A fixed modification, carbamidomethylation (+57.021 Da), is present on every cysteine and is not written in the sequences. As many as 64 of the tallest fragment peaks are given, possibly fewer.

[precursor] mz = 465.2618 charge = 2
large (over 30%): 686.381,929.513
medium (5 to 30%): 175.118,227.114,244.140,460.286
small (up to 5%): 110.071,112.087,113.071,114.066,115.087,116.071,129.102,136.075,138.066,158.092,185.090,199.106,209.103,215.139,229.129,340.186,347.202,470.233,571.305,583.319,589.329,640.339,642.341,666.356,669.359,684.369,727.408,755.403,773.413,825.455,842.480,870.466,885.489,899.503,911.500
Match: SRPELTAR (confidence 99%)
Mods: none | Formula: C38H68N14O13 | Calculated mass: 928.5090 Da | Intensity explained: 87% | Cleavages seen: 7 of 7 | Species: Homo sapiens | Observed mass: 928.509 Da
Fragment matches: 112.087: R-NH3 immonium; 158.092: y1-NH3+; 175.118: y1+; 215.139: LT internal; 227.114: b2-NH3+; 229.129: y2-NH3+; 244.140: b2+; 340.186: PEL internal; 347.202: y3+; 460.286: y4+; 470.233: b4+; 583.319: b5+; 589.329: y5+; 666.356: b6-H2O+; 669.359: y6-NH3+; 684.369: b6+; 686.381: y6+; 727.408: a7+; 755.403: b7+; 825.455: y7-NH3+; 842.480: y7+; 929.513: parent+

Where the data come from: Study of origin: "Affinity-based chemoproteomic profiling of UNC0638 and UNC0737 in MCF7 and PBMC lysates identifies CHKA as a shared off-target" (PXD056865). The sample under study is from Homo sapiens. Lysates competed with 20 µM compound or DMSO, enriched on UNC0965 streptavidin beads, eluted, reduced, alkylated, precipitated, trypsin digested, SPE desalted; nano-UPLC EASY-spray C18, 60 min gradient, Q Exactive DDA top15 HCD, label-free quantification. Experimental condition: strain: peripheral blood mononuclear cells; material: whole cell lysate; extract: affinity pull-down on immobilised UNC0965 (biotinylated UNC0638). Proteolysis was carried out with trypsin. Tandem mass spectra were obtained on Q Exactive. Note that fragments of known charge are reported as if singly charged.